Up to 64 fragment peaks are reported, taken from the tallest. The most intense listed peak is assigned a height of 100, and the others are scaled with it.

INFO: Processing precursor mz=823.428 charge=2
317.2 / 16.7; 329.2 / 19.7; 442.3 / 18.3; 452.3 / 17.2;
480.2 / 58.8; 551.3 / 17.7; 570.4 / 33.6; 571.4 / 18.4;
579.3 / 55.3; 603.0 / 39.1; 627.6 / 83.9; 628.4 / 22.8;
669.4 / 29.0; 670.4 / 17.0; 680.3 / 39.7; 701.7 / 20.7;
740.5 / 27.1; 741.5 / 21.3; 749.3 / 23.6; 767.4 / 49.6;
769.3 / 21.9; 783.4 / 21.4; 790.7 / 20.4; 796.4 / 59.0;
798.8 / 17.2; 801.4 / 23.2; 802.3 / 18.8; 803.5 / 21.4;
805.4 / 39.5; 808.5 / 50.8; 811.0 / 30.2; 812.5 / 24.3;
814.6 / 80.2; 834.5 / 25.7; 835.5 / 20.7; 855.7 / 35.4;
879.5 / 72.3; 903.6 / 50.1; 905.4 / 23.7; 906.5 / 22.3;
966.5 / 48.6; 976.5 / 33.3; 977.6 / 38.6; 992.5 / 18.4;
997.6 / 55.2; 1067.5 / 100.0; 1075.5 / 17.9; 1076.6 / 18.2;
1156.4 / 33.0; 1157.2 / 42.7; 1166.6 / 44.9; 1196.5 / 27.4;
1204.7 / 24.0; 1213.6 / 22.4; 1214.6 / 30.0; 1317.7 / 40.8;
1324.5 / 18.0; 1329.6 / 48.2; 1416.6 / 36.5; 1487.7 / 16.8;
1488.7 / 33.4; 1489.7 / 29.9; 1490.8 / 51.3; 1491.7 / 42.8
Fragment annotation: 317.2 is b1 | 452.3 is a2 | 480.2 is b2 | 551.3 is a3 | 579.3 is b3 | 680.3 is b4 | 749.3 is b5-H2O | 767.4 is b5 | 814.6 is precursor-H2O++ | 879.5 is y7 | 966.5 is y8 | 992.5 is b7 | 1067.5 is y9 | 1166.6 is y10 | 1196.5 is b9 | 1324.5 is b10 | 1329.6 is y11
Likeliest peptide: [TMT6plex]-SYVTSPQGFQFR
Confidence: confident
Elemental formula: C73[13C]4H113N18[15N]O21; Matched intensity: 34%; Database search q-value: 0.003; Protein match: Basement membrane-specific heparan sulfate proteoglycan core protein (HSPG2, P98160); Residues: 176-187; Taxon: Homo sapiens; Peptide ends: one end was not made by the enzyme; Order not fixed by the main ion series: P6-Q7, G8-F9, F11-R12

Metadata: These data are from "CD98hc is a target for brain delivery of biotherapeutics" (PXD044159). The biological source of the sample is Homo sapiens. Protease for the digest: trypsin. The fragmentation method was CID, and the measurements were made on Orbitrap Fusion. Fragments were measured at unit resolution, so match them within 0.5 m/z.